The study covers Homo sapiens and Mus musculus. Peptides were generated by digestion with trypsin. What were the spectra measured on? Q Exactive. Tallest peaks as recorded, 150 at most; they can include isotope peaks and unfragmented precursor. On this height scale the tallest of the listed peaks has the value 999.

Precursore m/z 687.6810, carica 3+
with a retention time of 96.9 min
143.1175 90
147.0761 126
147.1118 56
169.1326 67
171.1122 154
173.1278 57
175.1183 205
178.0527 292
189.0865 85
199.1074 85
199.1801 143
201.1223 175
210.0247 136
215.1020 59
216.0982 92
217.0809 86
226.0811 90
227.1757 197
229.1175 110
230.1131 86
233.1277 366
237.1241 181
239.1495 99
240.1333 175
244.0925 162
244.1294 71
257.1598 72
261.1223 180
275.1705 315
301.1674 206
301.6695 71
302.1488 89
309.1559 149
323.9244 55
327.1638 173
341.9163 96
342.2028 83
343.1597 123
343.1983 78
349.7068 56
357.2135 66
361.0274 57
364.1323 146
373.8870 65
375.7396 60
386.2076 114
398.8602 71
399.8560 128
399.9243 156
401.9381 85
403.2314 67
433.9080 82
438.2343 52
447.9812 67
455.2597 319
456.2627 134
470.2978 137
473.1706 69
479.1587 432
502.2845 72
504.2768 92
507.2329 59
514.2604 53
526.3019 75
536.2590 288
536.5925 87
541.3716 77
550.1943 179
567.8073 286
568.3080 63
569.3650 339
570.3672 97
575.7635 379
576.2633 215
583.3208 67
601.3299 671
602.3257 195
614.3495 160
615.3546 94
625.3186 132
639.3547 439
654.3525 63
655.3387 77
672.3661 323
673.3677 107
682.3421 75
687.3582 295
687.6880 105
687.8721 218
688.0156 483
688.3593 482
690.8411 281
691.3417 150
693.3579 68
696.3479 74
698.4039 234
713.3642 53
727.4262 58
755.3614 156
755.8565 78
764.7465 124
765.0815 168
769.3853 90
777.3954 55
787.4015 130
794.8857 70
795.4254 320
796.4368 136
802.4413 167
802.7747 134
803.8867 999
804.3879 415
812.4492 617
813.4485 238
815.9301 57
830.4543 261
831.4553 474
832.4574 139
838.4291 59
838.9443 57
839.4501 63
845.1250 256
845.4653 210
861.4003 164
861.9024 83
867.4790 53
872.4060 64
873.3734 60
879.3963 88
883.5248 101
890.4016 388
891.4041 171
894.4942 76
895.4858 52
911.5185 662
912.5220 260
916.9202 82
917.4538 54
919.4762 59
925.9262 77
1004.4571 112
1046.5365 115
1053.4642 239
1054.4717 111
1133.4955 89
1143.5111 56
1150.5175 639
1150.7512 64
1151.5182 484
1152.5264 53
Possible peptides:
  KDLLVENVPYCDAPTQKQ (0.99)
Mods: none
Chemical formula: C90H145N23O30S
Theoretical neutral mass: 2060.0248 Da
Protein: Complex III assembly factor LYRM7 (LYRM7, Q5U5X0)
Location: 87-104
Observed mass: 2060.021 Da
Stretches of unproven order: K1-D2, C11-D12
Fragment matches: {"147.0761": "y1", "244.1294": "b2", "257.1598": "y2-H2O", "275.1705": "y2", "301.1674": "y5²⁺", "301.6695": "y5²⁺ M+1", "309.1559": "int PTQ-H2O", "327.1638": "int PTQ", "342.2028": "int DLL", "343.1597": "int VEN", "349.7068": "b6²⁺", "357.2135": "b3", "364.1323": "int PYC", "403.2314": "y3", "455.2597": "int PTQK", "456.2627": "int PTQK M+1", "470.2978": "b4", "479.1587": "int PYCD", "504.2768": "y4", "541.3716": "a5", "550.1943": "int PYCDA", "569.3650": "b5", "570.3672": "b5 M+1", "575.7635": "y10²⁺", "576.2633": "y10²⁺ M+1", "583.3208": "y5-H2O", "601.3299": "y5", "654.3525": "y6-H2O", "655.3387": "y6-NH3", "672.3661": "y6", "673.3677": "y6 M+1", "698.4039": "b6", "769.3853": "y7-H2O", "795.4254": "b7-NH3", "812.4492": "b7", "813.4485": "b7 M+1", "873.3734": "y8-NH3", "883.5248": "a8", "890.4016": "y8", "891.4041": "y8 M+1", "894.4942": "b8-NH3", "911.5185": "b8", "912.5220": "b8 M+1", "1053.4642": "y9", "1054.4717": "y9 M+1", "1133.4955": "y10-NH3", "1150.5175": "y10", "1151.5182": "y10 M+1", "1152.5264": "y10 M+2"}